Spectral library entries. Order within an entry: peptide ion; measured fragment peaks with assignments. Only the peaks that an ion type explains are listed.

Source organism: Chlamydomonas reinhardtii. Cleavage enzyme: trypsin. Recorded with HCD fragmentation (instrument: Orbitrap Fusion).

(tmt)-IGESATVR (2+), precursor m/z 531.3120
112.09  6% <imm R-NH3>
158.09  15% <y1-NH3+>
173.13  6% <internal TV-CO>
175.12  95% <y1+>
201.12  6% <internal TV>
230.17  67% <whole tag>
257.16  20% <y2-NH3+>
274.19  7% <y2+>
315.26  25% <a1+>
343.25  26% <b1+>
358.21  8% <y3-NH3+>
400.27  5% <b2+>
446.27  4% <y4+>
501.33  6% <a3+>
522.31  48% <precursor-H2O++>
529.32  36% <b3+>
533.30  38% <y5+>
598.34  7% <b4-H2O+>
616.35  26% <b4+>
659.39  10% <a5+>
662.35  7% <y6+>
669.38  5% <b5-H2O+>
687.39  56% <b5+>
719.37  89% <y7+>
760.44  13% <a6+>
770.43  38% <b6-H2O+>
788.44  100% <b6+>
859.51  11% <a7+>
869.50  12% <b7-H2O+>
887.50  38% <b7+>
Conf.: 99%

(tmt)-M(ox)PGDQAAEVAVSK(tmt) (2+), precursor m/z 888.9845
230.17  10% <whole tag>
376.28  4% <y1+>
377.21  7% <b1+>
463.31  5% <y2+>
469.21  2% <internal PGDQA>
562.38  4% <y3+>
582.31  6% <b4-CH4SO+>
633.41  5% <y4+>
646.31  3% <b4+>
700.88  3% <y12++>
710.37  1% <b5-CH4SO+>
732.49  3% <y5+>
781.40  1% <b6-CH4SO+>
852.44  2% <b7-CH4SO+>
856.98  100% <precursor-CH4SO++>
861.53  3% <y6+>
932.57  3% <y7+>
981.48  2% <b8-CH4SO+>
1003.60  2% <y8+>
1131.67  8% <y9+>
1250.65  2% <b11-CH4SO+>
1314.65  2% <b11+>
1400.76  12% <y12+>
Conf.: 99%

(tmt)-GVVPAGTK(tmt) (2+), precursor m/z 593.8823
230.17  18% <whole tag>
259.20  1% <a1+>
287.19  8% <b1+>
351.72  3% <y5++>
358.27  12% <a2+>
376.28  7% <y1+>
386.26  38% <b2+>
401.26  1% <y6++>
457.33  11% <a3+>
477.33  4% <y2+>
485.33  58% <b3+>
534.35  10% <y3+>
584.88  3% <precursor-H2O++>
605.38  6% <y4+>
653.42  4% <b5+>
684.43  3% <y5-H2O+>
702.44  100% <y5+>
710.44  2% <b6+>
783.50  2% <y6-H2O+>
801.50  19% <y6+>
811.48  4% <b7+>
900.57  4% <y7+>
Conf.: 99%

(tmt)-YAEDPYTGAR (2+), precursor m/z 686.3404
136.08  4% <imm Y>
158.09  2% <y1-NH3+>
175.12  6% <y1+>
229.13  1% <y2-NH3+>
230.17  12% <whole tag>
286.15  2% <y3-NH3+>
303.18  1% <y3+>
362.17  1% <internal PYT>
365.24  3% <a1+>
387.20  3% <y4-NH3+>
393.23  7% <b1+>
404.23  1% <y4+>
436.28  1% <a2+>
464.27  4% <b2+>
565.32  1% <a3+>
593.31  6% <b3+>
646.33  2% <y6-H2O+>
647.32  4% <y6-NH3+>
664.34  100% <y6+>
677.34  3% <precursor-H2O++>
708.34  75% <b4+>
779.37  3% <y7+>
805.40  2% <b5+>
908.41  2% <y8+>
940.47  2% <a6+>
968.46  3% <b6+>
979.45  6% <y9+>
1069.50  1% <b7+>
1126.53  2% <b8+>
1197.56  2% <b9+>
Conf.: 99%

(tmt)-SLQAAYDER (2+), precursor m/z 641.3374
136.08  8% <imm Y>
158.09  3% <y1-NH3+>
175.12  28% <y1+>
230.17  19% <whole tag>
286.15  2% <y2-H2O+>
287.13  4% <y2-NH3+>
289.21  3% <a1+>
304.16  100% <y2+>
317.20  11% <b1+>
402.16  3% <y3-NH3+>
402.29  3% <a2+>
430.29  9% <b2+>
530.35  3% <a3+>
558.35  16% <b3+>
601.39  3% <a4+>
629.38  17% <b4+>
653.29  3% <y5+>
672.42  3% <a5+>
700.42  25% <b5+>
724.33  5% <y6+>
852.39  7% <y7+>
863.48  10% <b6+>
961.48  3% <b7-NH3+>
965.47  9% <y8+>
978.51  79% <b7+>
1079.55  3% <a8+>
1107.54  10% <b8+>
Conf.: 99%